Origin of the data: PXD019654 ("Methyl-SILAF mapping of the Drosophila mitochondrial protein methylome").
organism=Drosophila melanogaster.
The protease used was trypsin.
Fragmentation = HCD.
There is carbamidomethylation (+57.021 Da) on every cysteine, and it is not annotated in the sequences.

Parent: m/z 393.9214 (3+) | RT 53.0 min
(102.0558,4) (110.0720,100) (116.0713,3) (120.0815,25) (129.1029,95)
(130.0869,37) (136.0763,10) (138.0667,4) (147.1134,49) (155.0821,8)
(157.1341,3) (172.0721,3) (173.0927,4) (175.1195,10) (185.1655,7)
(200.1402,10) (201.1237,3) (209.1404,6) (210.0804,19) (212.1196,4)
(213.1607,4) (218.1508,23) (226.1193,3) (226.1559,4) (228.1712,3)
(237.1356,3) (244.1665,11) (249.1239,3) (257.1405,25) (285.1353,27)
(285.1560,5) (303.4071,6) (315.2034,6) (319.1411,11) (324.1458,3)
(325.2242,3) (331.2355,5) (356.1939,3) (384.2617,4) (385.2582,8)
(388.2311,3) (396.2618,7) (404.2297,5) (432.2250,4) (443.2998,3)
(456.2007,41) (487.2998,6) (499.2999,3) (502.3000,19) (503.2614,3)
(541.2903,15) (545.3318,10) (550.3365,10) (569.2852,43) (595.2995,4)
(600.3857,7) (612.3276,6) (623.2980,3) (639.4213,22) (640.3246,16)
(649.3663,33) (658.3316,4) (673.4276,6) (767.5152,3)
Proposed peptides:
1. EALVKPVKAPK	0.99
Mods: none; Chemical formula: C55H98N14O14; Calculated monoisotopic mass: 1178.7387 Da; Error: +3.1 ppm; Share of listed intensity explained: 29%; Protein match: Large ribosomal subunit protein eL34 (RpL34b, Q9VHE5); Position in protein: 109-119; Protein's organism: Drosophila melanogaster; Observed mass: 1178.742 Da; Order taken from the database: E1-V4, P6-V7
Fragment matches: 147.1134 -> y1, 244.1665 -> y2, 315.2034 -> y3, 443.2998 -> y4, 639.4213 -> y6, 767.5152 -> y7, 384.2617 -> y7++, 129.1029 -> y1-H2O, 130.0869 -> y1-NH3, 226.1559 -> y2-H2O, 102.0558 -> a1, 173.0927 -> a2